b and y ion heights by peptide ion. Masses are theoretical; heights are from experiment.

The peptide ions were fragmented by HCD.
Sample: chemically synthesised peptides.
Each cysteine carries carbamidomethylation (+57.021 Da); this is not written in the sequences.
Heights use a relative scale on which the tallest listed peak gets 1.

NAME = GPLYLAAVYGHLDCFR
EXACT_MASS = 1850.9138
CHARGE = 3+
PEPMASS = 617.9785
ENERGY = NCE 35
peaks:
<155.081, 1.000> b_2
<175.119, 0.404> y_1
<268.166, 0.562> b_3
<424.198, 0.159> y_6++
<452.708, 0.114> y_7++
<482.218, 0.243> y_3
<534.240, 0.160> y_8++
<583.774, 0.084> y_9++
<597.245, 0.142> y_4
<619.293, 0.170> y_10++
<654.811, 0.120> y_11++
<710.329, 0.207> y_5
<711.353, 0.146> y_12++
<847.388, 0.199> y_6
<904.409, 0.357> y_7
<1067.473, 0.338> y_8
<1166.541, 0.109> y_9
//

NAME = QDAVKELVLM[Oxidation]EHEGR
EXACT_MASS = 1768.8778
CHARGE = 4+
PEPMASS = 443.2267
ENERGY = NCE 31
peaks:
<175.119, 0.336> y_1
<232.140, 0.176> y_2
<244.093, 0.042> b_2
<249.625, 0.117> y_4++
<314.146, 0.046> y_5++
<315.130, 0.041> b_3
<329.496, 0.030> y_8+++
<336.172, 0.032> b_6++
<361.183, 0.233> y_3
<387.664, 0.335> y_6++
<444.206, 1.000> y_7++
<452.903, 0.103> y_11+++
<485.926, 0.048> y_12+++
<493.740, 0.354> y_8++
<498.242, 0.360> y_4
<509.605, 0.043> y_13+++
<542.293, 0.031> b_5
<547.947, 0.038> y_14+++
<550.282, 0.180> y_9++
<614.803, 0.123> y_10++
<627.284, 0.400> y_5
<671.336, 0.092> b_6
<678.851, 0.070> y_11++
<774.320, 0.195> y_6
<887.404, 0.135> y_7
//

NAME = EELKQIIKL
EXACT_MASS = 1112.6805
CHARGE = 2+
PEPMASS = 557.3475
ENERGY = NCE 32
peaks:
<132.102, 0.072> y_1
<259.092, 0.364> b_2
<260.197, 1.000> y_2
<371.763, 0.059> y_6++
<372.177, 0.077> b_3
<373.281, 0.125> y_3
<428.305, 0.150> y_7++
<486.365, 0.071> y_4
<491.800, 0.231> b_8++
<492.826, 0.046> y_8++
<500.271, 0.082> b_4
<614.424, 0.113> y_5
<628.330, 0.231> b_5
<741.414, 0.409> b_6
<742.519, 0.169> y_6
<854.498, 0.246> b_7
<982.593, 0.018> b_8
<984.645, 0.015> y_8
//

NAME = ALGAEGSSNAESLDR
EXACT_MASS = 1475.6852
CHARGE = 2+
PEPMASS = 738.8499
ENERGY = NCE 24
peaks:
<175.119, 0.096> y_1
<185.128, 0.205> b_2
<242.150, 0.384> b_3
<290.146, 0.124> y_2
<313.187, 0.344> b_4
<403.230, 0.069> y_3
<442.230, 0.360> b_5
<489.728, 0.004> y_9++
<490.262, 0.309> y_4
<499.251, 0.091> b_6
<518.239, 0.023> y_10++
<582.760, 0.155> y_11++
<586.283, 0.087> b_7
<618.279, 0.156> y_12++
<619.305, 0.198> y_5
<646.789, 0.640> y_13++
<673.315, 0.037> b_8
<690.342, 0.197> y_6
<703.331, 0.171> y_14++
<787.358, 0.041> b_9
<804.385, 0.202> y_7
<858.395, 0.052> b_10
<891.417, 0.399> y_8
<978.449, 0.280> y_9
<987.438, 0.060> b_11
<1035.470, 1.000> y_10
<1074.470, 0.018> b_12
<1164.513, 0.535> y_11
<1187.554, 0.015> b_13
<1235.550, 0.059> y_12
<1292.571, 0.276> y_13
<1302.581, 0.023> b_14
//

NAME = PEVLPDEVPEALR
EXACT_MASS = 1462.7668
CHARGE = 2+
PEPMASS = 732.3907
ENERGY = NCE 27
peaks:
<175.119, 0.009> y_1
<227.103, 0.248> b_2
<288.203, 0.003> y_2
<326.171, 0.573> b_3
<359.240, 0.012> y_3
<439.255, 0.291> b_4
<488.283, 0.002> y_4
<513.267, 0.068> y_9++
<536.308, 0.012> b_5
<569.809, 0.051> y_10++
<585.336, 0.086> y_5
<619.343, 0.001> y_11++
<651.335, 0.008> b_6
<683.864, 0.002> y_12++
<684.404, 0.033> y_6
<780.377, 0.010> b_7
<813.446, 0.048> y_7
<879.446, 0.021> b_8
<928.473, 0.033> y_8
<1025.526, 1.000> y_9
<1105.541, 0.002> b_10
<1138.610, 0.127> y_10
<1176.578, 0.002> b_11
<1237.679, 0.082> y_11
<1289.662, 0.002> b_12
<1366.721, 0.012> y_12
//

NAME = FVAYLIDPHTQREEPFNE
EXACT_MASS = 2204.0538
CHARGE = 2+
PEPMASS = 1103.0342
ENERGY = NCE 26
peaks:
<247.144, 0.106> b_2
<262.103, 0.057> y_2
<318.181, 0.231> b_3
<409.172, 0.014> y_3
<481.245, 0.198> b_4
<506.225, 0.357> y_4
<594.329, 0.285> b_5
<635.267, 0.023> y_5
<643.792, 0.013> y_10++
<692.318, 0.221> y_11++
<707.413, 0.136> b_6
<749.831, 0.036> y_12++
<806.374, 0.053> y_13++
<822.440, 0.308> b_7
<850.426, 0.061> b_14++
<862.916, 0.086> y_14++
<898.952, 0.039> b_15++
<920.411, 0.060> y_7
<944.447, 0.118> y_15++
<972.486, 0.086> b_16++
<979.966, 0.146> y_16++
<1029.500, 0.157> y_17++
<1029.508, 0.157> b_17++
<1048.469, 0.048> y_8
<1056.551, 0.052> b_9
<1149.517, 0.103> y_9
<1157.599, 0.026> b_10
<1285.658, 0.022> b_11
<1286.576, 0.044> y_10
<1383.629, 1.000> y_11
<1441.759, 0.019> b_12
<1498.656, 0.314> y_12
<1570.801, 0.017> b_13
<1611.740, 0.149> y_13
<1699.844, 0.167> b_14
<1724.824, 0.064> y_14
//

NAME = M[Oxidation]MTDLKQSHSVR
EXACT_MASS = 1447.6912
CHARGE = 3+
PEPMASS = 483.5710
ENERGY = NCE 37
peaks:
<175.119, 0.386> y_1
<249.643, 0.091> y_4++
<274.187, 0.069> y_2
<279.083, 0.089> b_2
<293.159, 0.039> y_5++
<361.219, 0.385> y_3
<421.236, 0.264> y_7++
<477.778, 0.282> y_8++
<495.158, 0.047> b_4
<498.278, 0.302> y_4
<535.291, 0.146> y_9++
<585.310, 0.769> y_5
<585.815, 0.142> y_10++
<651.335, 0.027> y_11++
<713.369, 1.000> y_6
<841.464, 0.344> y_7
<954.548, 0.096> y_8
<1069.575, 0.069> y_9
<1170.623, 0.026> y_10
//

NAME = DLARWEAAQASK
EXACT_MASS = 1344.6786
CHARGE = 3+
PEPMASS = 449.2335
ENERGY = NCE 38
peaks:
<147.113, 0.642> y_1
<229.118, 0.319> b_2
<234.145, 1.000> y_2
<300.155, 0.046> b_3
<305.182, 0.631> y_3
<421.711, 0.016> b_7++
<433.241, 0.188> y_4
<456.257, 0.286> b_4
<504.278, 0.318> y_5
<523.773, 0.080> y_9++
<559.291, 0.674> y_10++
<575.315, 0.343> y_6
<642.336, 0.147> b_5
<704.357, 0.075> y_7
<771.378, 0.283> b_6
<842.416, 0.115> b_7
<890.437, 0.063> y_8
<913.453, 0.034> b_8
//

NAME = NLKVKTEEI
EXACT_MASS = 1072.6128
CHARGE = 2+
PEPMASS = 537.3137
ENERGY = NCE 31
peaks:
<132.102, 0.228> y_1
<228.134, 0.263> b_2
<261.145, 0.068> y_2
<356.229, 0.033> b_3
<407.245, 0.056> b_7++
<423.750, 0.324> y_7++
<455.298, 0.165> b_4
<491.235, 0.044> y_4
<583.393, 0.038> b_5
<619.330, 0.284> y_5
<684.440, 0.045> b_6
<718.398, 0.581> y_6
<813.483, 0.079> b_7
<846.493, 1.000> y_7
<942.525, 0.138> b_8
<959.577, 0.037> y_8
//

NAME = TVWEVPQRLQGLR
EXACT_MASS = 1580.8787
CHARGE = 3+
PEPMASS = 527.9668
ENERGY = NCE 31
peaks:
<175.119, 0.023> y_1
<201.123, 0.085> b_2
<387.203, 0.004> b_3
<484.293, 0.203> y_8++
<516.245, 0.011> b_4
<533.828, 0.208> y_9++
<586.367, 0.003> y_5
<598.349, 0.210> y_10++
<691.389, 1.000> y_11++
<740.923, 0.015> y_12++
<967.580, 0.004> y_8
//

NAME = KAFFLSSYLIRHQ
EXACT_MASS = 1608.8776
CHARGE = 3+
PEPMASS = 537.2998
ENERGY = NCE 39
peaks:
<147.076, 1.000> y_1
<200.139, 0.078> b_2
<277.164, 0.028> y_4++
<284.135, 0.242> y_2
<333.706, 0.075> y_5++
<347.208, 0.071> b_3
<415.238, 0.059> y_6++
<440.236, 0.313> y_3
<458.754, 0.044> y_7++
<494.276, 0.218> b_4
<502.270, 0.026> y_8++
<553.320, 0.700> y_4
<558.812, 0.037> y_9++
<607.360, 0.112> b_5
<663.882, 0.025> b_11++
<666.405, 0.574> y_5
<694.392, 0.047> b_6
<781.424, 0.072> b_7
<829.468, 0.266> y_6
<916.500, 0.263> y_7
<944.488, 0.032> b_8
<1003.532, 0.485> y_8
<1116.616, 0.166> y_9
//

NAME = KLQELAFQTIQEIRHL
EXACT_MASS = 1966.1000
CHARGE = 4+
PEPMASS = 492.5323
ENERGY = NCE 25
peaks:
<132.102, 0.054> y_1
<242.186, 0.015> b_2
<250.147, 0.028> b_4++
<269.161, 0.045> y_2
<269.677, 0.023> y_4++
<303.515, 0.005> y_7+++
<306.689, 0.112> b_5++
<334.198, 0.016> y_5++
<337.198, 0.022> y_8+++
<342.208, 0.132> b_6++
<370.245, 0.038> b_3
<379.884, 0.061> y_9+++
<398.227, 0.108> y_6++
<415.742, 0.058> b_7++
<425.262, 0.063> y_3
<428.907, 0.424> y_10+++
<452.586, 0.047> y_11+++
<454.769, 0.186> y_7++
<479.771, 0.033> b_8++
<490.281, 0.017> y_12+++
<499.287, 0.521> b_4
<505.293, 1.000> y_8++
<530.295, 0.022> b_9++
<538.346, 0.046> y_4
<569.322, 0.935> y_9++
<612.372, 0.454> b_5
<642.857, 0.738> y_10++
<667.389, 0.073> y_5
<678.375, 0.346> y_11++
<683.409, 0.831> b_6
<734.917, 0.012> y_12++
<795.447, 0.093> y_6
<799.438, 0.005> y_13++
<830.477, 0.105> b_7
<908.531, 0.020> y_7
<958.536, 0.014> b_8
<1009.579, 0.022> y_8
//